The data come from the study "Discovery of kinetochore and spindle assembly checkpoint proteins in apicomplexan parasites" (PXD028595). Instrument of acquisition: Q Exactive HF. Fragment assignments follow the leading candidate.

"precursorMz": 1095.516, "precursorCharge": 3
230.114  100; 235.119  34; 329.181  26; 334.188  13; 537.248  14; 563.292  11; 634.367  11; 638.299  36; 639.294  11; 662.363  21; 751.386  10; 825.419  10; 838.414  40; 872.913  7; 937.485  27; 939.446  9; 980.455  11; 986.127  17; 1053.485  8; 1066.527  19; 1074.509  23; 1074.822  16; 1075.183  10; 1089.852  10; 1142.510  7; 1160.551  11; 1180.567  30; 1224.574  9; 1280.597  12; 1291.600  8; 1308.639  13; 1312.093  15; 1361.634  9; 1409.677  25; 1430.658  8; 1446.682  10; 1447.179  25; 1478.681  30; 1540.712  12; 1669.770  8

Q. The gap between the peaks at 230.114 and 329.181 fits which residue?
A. The two peaks differ by 99.067; this matches valine (V), residue mass 99.068.

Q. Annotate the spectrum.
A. 537.248 = y4, 638.299 = y5, 751.386 = y6, 838.414 = y7, 937.485 = y8, 1066.527 = y9, 1180.567 = y10, 1308.639 = y11, 1409.677 = y12, 1540.712 = y13, 1669.770 = y14, 1312.093 = y22^2, 1361.634 = y23^2, 1478.681 = y25^2, 986.127 = y25^3, 230.114 = b2, 329.181 = b3, 563.292 = b5, 662.363 = b6, 825.419 = b7, 1160.551 = b10, 872.913 = b15^2, 1291.600 = y11-NH3, 1446.682 = y25-CH4SO^2, 980.455 = b17-NH3^2, 634.367 = a6, 1089.852 = precursor-NH3^3, 235.119 = int. PH, 334.188 = int. VPH, 639.294 = y5 M+1, 1447.179 = y25-CH4SO^2 M+1

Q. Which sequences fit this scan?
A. TQVPHVYTM(+15.99)SPTKEEMTQNEVSITC(+57.02)MVK
Certainty: almost certain, 99%